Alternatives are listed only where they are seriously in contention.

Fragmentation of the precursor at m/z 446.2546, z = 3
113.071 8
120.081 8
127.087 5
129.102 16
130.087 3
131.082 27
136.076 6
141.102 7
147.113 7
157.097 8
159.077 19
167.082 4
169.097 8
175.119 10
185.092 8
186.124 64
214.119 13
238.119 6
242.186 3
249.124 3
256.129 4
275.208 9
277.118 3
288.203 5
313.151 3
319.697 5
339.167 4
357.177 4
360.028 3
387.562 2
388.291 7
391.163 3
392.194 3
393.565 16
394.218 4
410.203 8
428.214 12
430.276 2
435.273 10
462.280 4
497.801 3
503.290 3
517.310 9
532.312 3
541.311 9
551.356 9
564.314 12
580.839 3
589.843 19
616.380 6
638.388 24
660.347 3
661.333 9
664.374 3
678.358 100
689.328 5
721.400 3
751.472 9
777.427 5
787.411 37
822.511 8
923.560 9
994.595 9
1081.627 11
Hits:
  ASPSATALSYIKK (0.99)
PTMs: none; Calculated mass: 1335.7398 Da; Mass error: +1.6 ppm; Share of listed intensity explained: 40%; Bonds covered: 11 of 12; Protein's organism: Cellulophaga lytica; Precursor neutral mass: 1335.742 Da
What each peak is:
113.071 8 unassigned
120.081 8 unassigned
127.087 5 unassigned
129.102 16 y1-H2O
130.087 3 y1-NH3
131.082 27 a2
136.076 6 Y immonium
141.102 7 unassigned
147.113 7 y1
157.097 8 unassigned
159.077 19 b2
167.082 4 unassigned
169.097 8 unassigned
175.119 10 unassigned
185.092 8 unassigned
186.124 64 unassigned
214.119 13 unassigned
238.119 6 b3-H2O
242.186 3 unassigned
249.124 3 unassigned
256.129 4 b3
275.208 9 y2
277.118 3 unassigned
288.203 5 unassigned
313.151 3 unassigned
319.697 5 y5 2+
339.167 4 unassigned
357.177 4 int. PSAT
360.028 3 unassigned
387.562 2 unassigned
388.291 7 y3
391.163 3 unassigned
392.194 3 unassigned
393.565 16 y11 3+
394.218 4 unassigned
410.203 8 unassigned
428.214 12 int. PSATA
430.276 2 unassigned
435.273 10 unassigned
462.280 4 y8 2+
497.801 3 y9 2+
503.290 3 unassigned
517.310 9 unassigned
532.312 3 y10-H2O 2+
541.311 9 y10 2+
551.356 9 y4
564.314 12 unassigned
580.839 3 y11-H2O 2+
589.843 19 y11 2+
616.380 6 unassigned
638.388 24 y5
660.347 3 unassigned
661.333 9 unassigned
664.374 3 unassigned
678.358 100 unassigned
689.328 5 unassigned
721.400 3 unassigned
751.472 9 y6
777.427 5 unassigned
787.411 37 unassigned
822.511 8 y7
923.560 9 y8
994.595 9 y9
1081.627 11 y10
Another precursor seems to contribute: NVNEFLR (2+, m/z 446.24): 175.12 y1; 214.12 b2; 288.20 y2; 435.27 y3; 564.31 y4; 678.36 y5; 777.43 y6

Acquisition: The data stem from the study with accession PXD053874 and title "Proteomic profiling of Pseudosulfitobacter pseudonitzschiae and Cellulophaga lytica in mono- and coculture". Species listed for the study: Cellulophaga lytica and Pseudosulfitobacter pseudonitzschiae. Sample conditions: material: cells from agar colonies; medium: RMAR agar (1.2% agar). Protease used: trypsin. Fragment spectra were generated by HCD and measured on Orbitrap Exploris 480.